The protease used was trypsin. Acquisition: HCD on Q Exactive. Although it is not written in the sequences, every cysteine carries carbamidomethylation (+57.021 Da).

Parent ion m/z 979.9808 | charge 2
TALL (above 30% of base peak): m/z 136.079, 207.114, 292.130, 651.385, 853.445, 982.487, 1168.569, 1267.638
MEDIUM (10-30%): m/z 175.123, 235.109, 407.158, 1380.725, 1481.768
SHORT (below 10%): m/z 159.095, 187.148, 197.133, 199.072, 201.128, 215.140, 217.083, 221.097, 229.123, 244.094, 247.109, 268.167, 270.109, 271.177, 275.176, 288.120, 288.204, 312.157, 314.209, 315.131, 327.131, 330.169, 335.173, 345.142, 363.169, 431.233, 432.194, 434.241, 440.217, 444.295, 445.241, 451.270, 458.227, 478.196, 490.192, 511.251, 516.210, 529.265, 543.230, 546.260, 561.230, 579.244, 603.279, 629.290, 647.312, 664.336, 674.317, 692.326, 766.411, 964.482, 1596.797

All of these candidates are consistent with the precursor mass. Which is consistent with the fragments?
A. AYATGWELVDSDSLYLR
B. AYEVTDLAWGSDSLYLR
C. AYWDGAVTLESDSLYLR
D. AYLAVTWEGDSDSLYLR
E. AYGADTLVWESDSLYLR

E = AYGADTLVWESDSLYLR. b and y ions that find a matching peak: 6 for A, 6 for B, 7 for C, 6 for D and 17 for E.

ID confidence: 99%
Peak assignments: 199.072 -> int DT-H2O; 207.114 -> a2; 215.140 -> int TL; 217.083 -> int DT; 235.109 -> b2; 244.094 -> int GAD; 270.109 -> int ADT-H2O; 271.177 -> y2-NH3; 288.120 -> int ADT; 288.204 -> y2; 292.130 -> b3; 312.157 -> int DTL-H2O; 314.209 -> int TLV; 330.169 -> int DTL; 335.173 -> a4; 345.142 -> int GADT; 363.169 -> b4; 407.158 -> int YGAD; 434.241 -> y3-NH3; 451.270 -> y3; 478.196 -> b5; 561.230 -> b6-H2O; 579.244 -> b6; 651.385 -> y5; 664.336 -> a7; 674.317 -> b7-H2O; 692.326 -> b7; 766.411 -> y6; 853.445 -> y7; 964.482 -> y8-H2O; 982.487 -> y8; 1168.569 -> y9; 1267.638 -> y10; 1380.725 -> y11; 1481.768 -> y12; 1596.797 -> y13